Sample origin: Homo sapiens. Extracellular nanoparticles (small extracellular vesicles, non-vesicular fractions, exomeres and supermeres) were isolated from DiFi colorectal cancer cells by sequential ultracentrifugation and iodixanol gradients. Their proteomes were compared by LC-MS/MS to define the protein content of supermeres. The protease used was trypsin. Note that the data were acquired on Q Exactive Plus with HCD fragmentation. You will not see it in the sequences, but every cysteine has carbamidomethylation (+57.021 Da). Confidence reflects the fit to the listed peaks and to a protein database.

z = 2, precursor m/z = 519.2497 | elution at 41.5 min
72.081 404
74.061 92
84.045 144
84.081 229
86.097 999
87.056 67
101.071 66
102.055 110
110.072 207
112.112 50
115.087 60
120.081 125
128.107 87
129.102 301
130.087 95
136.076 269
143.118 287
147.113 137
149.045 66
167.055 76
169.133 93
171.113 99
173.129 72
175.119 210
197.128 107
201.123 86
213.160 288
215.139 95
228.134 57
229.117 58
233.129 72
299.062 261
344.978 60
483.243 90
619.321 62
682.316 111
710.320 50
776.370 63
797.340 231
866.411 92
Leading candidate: [Delta:H(2)C(2)]-TLDYEQSR
Reliability: 35%
Next best: none found
Neutral mass: 1036.485 Da
Fragment annotation:
  74.061 imm T
  84.045 imm E-H2O
  86.097 imm L/I
  101.071 imm Q
  102.055 imm E
  136.076 imm Y
  175.119 y1
  213.160 a2
  682.316 y5
  797.340 y6